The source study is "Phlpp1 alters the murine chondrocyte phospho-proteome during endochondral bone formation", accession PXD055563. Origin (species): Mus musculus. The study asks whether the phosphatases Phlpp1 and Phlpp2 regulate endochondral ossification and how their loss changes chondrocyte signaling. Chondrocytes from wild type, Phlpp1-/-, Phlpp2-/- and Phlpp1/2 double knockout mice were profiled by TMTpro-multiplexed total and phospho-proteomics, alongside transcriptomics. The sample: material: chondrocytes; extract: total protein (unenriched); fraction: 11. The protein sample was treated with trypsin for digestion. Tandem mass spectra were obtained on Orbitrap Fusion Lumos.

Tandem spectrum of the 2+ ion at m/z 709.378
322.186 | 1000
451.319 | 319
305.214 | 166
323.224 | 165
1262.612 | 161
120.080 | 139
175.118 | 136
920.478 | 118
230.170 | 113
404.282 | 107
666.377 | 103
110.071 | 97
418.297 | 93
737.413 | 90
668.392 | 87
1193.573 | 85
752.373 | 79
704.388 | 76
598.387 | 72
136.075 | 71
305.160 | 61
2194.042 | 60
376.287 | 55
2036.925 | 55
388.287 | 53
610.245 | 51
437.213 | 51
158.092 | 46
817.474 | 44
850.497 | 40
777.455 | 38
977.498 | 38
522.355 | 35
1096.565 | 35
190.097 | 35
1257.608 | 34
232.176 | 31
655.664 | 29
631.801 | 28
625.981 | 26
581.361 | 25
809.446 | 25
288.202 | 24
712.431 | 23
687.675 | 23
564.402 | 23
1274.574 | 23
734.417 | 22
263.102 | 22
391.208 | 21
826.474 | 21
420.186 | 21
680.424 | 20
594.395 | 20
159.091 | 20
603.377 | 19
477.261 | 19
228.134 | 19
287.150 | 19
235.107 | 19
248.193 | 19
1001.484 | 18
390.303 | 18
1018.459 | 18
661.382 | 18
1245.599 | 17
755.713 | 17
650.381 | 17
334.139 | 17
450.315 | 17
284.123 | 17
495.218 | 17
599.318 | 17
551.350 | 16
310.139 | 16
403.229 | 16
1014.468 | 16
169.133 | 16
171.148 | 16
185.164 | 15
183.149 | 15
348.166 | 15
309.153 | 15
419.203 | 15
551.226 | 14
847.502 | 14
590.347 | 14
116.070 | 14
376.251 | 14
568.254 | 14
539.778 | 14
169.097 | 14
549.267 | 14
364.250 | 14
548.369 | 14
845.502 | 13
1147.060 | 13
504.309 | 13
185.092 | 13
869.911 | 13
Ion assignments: {"y1": 175.12, "y2": 322.19, "y3": 437.21, "y4": 568.25, "y6": 752.37, "y8": 1014.47, "b1": 404.28, "b2": 551.35, "b3": 666.38, "b4": 737.41, "b5": 850.50, "b7": 1096.57, "y1-NH3": 158.09, "y2-NH3": 305.16, "y3-H2O": 419.20, "y3-NH3": 420.19, "y4-NH3": 551.23, "a1": 376.29, "int FDA": 334.14, "Imm-F": 120.08, "intact tag": 305.21}
Peptide matches:
1. [TMTpro]-VFDAIMN[Deamidated]FR (confidence 0.99)
Chemical formula: C59[13C]7H101N13[15N]2O17S
Calculated monoisotopic mass: 1416.7396 Da
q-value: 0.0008
Taxon: Mus musculus
Neutral mass: 1416.741 Da
Order taken from the database: none